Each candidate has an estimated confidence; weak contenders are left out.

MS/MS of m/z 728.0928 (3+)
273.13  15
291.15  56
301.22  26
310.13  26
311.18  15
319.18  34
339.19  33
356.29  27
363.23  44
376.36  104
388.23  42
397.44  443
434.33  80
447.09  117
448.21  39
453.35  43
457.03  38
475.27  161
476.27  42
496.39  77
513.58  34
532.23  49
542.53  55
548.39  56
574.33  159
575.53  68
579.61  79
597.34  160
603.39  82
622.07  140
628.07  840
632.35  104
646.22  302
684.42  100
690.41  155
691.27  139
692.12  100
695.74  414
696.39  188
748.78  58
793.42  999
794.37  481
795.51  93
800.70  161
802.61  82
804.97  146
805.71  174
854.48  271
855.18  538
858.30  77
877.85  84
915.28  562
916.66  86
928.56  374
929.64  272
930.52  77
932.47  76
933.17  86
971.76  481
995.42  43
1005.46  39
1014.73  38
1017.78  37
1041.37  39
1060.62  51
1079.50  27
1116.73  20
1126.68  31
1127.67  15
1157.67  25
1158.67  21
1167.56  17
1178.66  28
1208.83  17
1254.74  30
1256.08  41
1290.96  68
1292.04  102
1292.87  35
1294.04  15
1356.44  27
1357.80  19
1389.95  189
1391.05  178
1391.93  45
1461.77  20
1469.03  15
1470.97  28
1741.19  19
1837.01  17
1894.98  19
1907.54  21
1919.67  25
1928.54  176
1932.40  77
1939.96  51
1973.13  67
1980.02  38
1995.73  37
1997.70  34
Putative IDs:
1) (ac)-LYGVVLKLPPPAVPVTASYR: 85%
2) another sequence or form: 15%
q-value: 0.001; Stretches of unproven order: L1-Y2, L6-K7, P11-A12, A17-R20
Fragment ions: a_2 = 291.15, b_2-H2O = 301.22, b_2 = 319.18, b_3 = 376.36, y_7++ = 397.44, y_8++ = 447.09, b_4 = 475.27, b_4 iso1 = 476.27, y_4 = 496.39, b_9++ = 513.58, b_5 = 574.33, b_5 iso1 = 575.53, y_11++ = 579.61, y_5 = 597.34, y_17+++ = 603.39, y_18+++ = 622.07, y_12++ = 628.07, b_12++ = 646.22, y_13++ = 684.42, b_13++ = 695.74, y_6 = 696.39, y_7 = 793.42, y_7 iso1 = 794.37, y_15++ = 804.97, y_16++ = 854.48, b_8 = 928.56, b_8 iso1 = 929.64, y_10 = 1060.62, y_11 = 1157.67, y_11 iso1 = 1158.67, y_12 = 1254.74, b_13 = 1389.95, b_13 iso1 = 1391.05

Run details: The sample analysed here came from Arabidopsis thaliana. Digestion of the proteins employed trypsin. Tandem mass spectra were obtained on LTQ Orbitrap Velos. Fragments were measured at unit resolution, so match them within 0.5 m/z.